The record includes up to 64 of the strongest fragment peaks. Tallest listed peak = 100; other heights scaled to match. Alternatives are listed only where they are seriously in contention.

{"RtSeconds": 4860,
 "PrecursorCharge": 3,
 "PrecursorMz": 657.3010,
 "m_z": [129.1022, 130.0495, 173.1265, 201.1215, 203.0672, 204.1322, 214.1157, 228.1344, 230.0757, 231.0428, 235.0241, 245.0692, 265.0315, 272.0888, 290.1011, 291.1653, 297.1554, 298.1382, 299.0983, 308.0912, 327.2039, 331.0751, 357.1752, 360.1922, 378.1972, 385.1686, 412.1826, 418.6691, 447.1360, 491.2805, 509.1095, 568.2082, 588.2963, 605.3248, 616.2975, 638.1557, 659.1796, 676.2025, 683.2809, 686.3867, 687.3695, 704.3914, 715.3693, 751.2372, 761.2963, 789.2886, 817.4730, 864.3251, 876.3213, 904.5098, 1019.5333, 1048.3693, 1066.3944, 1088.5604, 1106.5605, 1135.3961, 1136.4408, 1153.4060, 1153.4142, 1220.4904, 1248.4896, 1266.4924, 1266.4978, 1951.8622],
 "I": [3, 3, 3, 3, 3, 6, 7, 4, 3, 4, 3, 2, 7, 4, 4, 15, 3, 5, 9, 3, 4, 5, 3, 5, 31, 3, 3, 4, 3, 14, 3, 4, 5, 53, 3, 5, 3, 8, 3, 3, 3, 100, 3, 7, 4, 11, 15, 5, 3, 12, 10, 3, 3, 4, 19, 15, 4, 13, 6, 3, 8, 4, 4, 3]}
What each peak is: 204.13 (y2), 291.17 (y3), 378.20 (y4), 491.28 (y5), 605.32 (y6), 704.39 (y7), 817.47 (y8), 904.51 (y9), 1019.53 (y10), 1106.56 (y11), 230.08 (b2), 638.16 (b3), 751.24 (b4), 864.33 (b5), 1066.39 (b7), 1153.41 (b8), 1266.50 (b9), 129.10 (y1-18), 360.19 (y4-18), 588.30 (y6-17), 686.39 (y7-18), 687.37 (y7-17), 1088.56 (y11-18), 1048.37 (b7-18), 1135.40 (b8-18), 1248.49 (b9-18), 173.13 (int. LS-28), 201.12 (int. LS), 203.07 (int. SD), 214.12 (int. VN), 228.13 (int. NI), 327.20 (int. IVN)
Sequence: DNC(+305.07)LLSDSIVNISSGK
Estimated probability: 90%
Modifications: glutathionylation on C3
Elemental formula: C78H132N22O33S2
Calculated mass: 1968.8769 Da
Share of listed intensity explained: 74%
Backbone bonds with an ion: 13 of 15
Order taken from the database: D1-N2, G15-K16

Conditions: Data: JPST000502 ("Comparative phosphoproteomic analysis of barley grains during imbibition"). Sample details: organism: Hordeum vulgare; strain: Golden Promise; material: embryo; extract: phosphopeptide enrichment (HAMMOC, titania). The proteins underwent trypsin digestion. Spectrometer: TripleTOF 5600.